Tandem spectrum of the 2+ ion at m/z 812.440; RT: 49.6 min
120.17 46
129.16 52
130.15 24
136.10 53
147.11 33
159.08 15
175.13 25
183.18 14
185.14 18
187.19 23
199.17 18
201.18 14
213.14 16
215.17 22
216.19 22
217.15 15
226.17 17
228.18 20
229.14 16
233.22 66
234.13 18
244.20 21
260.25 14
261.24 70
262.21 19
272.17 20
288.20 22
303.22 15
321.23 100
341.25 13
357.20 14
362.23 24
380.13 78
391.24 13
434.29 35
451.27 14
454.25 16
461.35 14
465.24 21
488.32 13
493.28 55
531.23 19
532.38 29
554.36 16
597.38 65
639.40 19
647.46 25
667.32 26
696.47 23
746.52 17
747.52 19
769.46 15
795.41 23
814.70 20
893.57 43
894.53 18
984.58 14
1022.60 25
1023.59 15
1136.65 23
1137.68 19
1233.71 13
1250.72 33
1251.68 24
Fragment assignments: 147.11 y1+, 362.23 y3+, 461.35 y4+, 532.38 y5+, 647.46 y6+, 746.52 y7+, 893.57 y8+, 1022.60 y9+, 1136.65 y10+, 1250.72 y11+, 261.24 b2+, 488.32 b4+, 129.16 y1-H2O+, 1233.71 y11-NH3+, 233.22 a2+, 120.17 immonium F, 894.53 y8+ M+1, 1023.59 y9+ M+1, 1137.68 y10+ M+1, 1251.68 y11+ M+1
Match: IFINNEFVDAVSKK (0.98)
Modified residues: none; Chemical formula: C75H118N18O22; Calculated mass: 1622.8668 Da; Bond coverage: 11 of 13; Protein match: Aldehyde dehydrogenase domain-containing protein (A0A913Y784); Protein positions: 11-24; Species: Exaiptasia diaphana; Neutral mass: 1622.865 Da; Order not fixed by the main ion series: I1-F2, S12-K13

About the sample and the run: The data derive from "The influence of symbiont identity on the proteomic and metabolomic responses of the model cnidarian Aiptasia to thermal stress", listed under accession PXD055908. The sample comes from Exaiptasia diaphana. Recorded for this sample: material: host tissue fraction (symbionts removed). Cleaved with trypsin. Acquisition details: instrument Orbitrap Fusion Lumos, fragmentation HCD. Fragment tolerance: 0.5 m/z.